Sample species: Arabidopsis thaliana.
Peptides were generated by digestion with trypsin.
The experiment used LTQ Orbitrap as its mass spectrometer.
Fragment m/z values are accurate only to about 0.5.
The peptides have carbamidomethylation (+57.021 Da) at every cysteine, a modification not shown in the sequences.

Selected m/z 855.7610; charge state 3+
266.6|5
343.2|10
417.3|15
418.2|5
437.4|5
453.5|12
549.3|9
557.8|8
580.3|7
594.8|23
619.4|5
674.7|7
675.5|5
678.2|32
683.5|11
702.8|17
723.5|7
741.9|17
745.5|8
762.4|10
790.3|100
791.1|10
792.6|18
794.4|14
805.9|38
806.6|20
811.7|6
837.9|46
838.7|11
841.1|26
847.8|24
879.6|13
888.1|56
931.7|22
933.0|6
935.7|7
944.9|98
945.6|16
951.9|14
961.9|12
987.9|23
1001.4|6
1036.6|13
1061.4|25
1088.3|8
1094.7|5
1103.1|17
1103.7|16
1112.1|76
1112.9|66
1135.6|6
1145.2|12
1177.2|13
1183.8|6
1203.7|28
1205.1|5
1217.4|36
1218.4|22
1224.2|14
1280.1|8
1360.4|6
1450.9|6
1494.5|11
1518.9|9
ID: AAAAGFEKGIDRDFEPVLSM[Oxidation]TPLN
ID confidence: very likely, 90%
Molecular formula: C113H177N29O37S | Calculated monoisotopic mass: 2564.2581 Da | Explained intensity: 42% | Source protein: Photosystem II CP43 reaction center protein (psbC, P56778) | Residues: 450-473 | Species: Arabidopsis thaliana | Measured neutral mass: 2564.261 Da | Order not fixed by the main ion series: A1-R12, D13-E15, P16-V17, P22-L23
Annotated peaks: b15^2+ = 790.3 | b18^2+ = 944.9 | b21^2+ = 1112.1 | b17^2+ = 888.1 | b23^2+ = 1217.4 | y6 = 678.2 | b20^2+ = 1061.4 | b12^2+ = 594.8 | b19^2+ = 987.9 | b21-H2O^2+ = 1103.1 | b21^3+ = 741.9 | y3 = 343.2